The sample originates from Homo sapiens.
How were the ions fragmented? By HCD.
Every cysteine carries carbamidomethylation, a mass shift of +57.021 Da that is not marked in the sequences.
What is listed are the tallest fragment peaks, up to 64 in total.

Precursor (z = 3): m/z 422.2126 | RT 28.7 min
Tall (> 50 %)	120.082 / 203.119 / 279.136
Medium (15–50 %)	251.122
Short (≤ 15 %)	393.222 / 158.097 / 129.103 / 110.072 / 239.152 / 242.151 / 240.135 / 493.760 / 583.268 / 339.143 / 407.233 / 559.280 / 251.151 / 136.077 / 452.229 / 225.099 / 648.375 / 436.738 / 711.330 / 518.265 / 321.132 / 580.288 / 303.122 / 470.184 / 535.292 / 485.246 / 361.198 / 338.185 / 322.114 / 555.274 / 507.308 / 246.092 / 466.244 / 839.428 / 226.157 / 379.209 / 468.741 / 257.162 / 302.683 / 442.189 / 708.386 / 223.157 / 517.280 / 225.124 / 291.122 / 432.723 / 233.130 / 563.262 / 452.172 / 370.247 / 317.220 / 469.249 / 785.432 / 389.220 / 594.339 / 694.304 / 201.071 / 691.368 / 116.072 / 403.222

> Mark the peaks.
279.136 is y2 +PY | 407.233 is y3 +K | 535.292 is y4 +Q | 648.375 is y5 +L | 785.432 is y6 +H | 393.222 is y6 2+ | 436.738 is y7 2+ +S | 493.760 is y8 2+ +N | 559.280 is y9 2+ +M | 389.220 is y3-H2O | 517.280 is y4-H2O | 518.265 is y4-NH3 | 485.246 is y8-NH3 2+ | 251.122 is a2 | 223.157 is internal HL-CO | 225.099 is internal SH | 226.157 is internal KP | 242.151 is internal LQ | 246.092 is internal MN | 251.151 is internal HL | 257.162 is internal QK | 321.132 is internal NSH-H2O | 338.185 is internal SHL | 339.143 is internal NSH | 370.247 is internal LQK | 379.209 is internal HLQ | 452.229 is internal NSHL | 466.244 is internal SHLQ | 470.184 is internal MNSH | 507.308 is internal HLQK | 110.072 is imm H | 120.082 is imm F | 136.077 is imm Y

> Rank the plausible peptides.
FMNSHLQKPY (prob. 99%)

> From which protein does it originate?
Probable ATP-dependent RNA helicase DDX6 (DDX6, P26196), residues 287 to 296.

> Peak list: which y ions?
y2, y3, y4, y5, y6, y7, y8 and y9.

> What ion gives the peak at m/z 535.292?
For m/z 535.292, the assignment is y4: the last 4 residues (QKPY), charge 1+.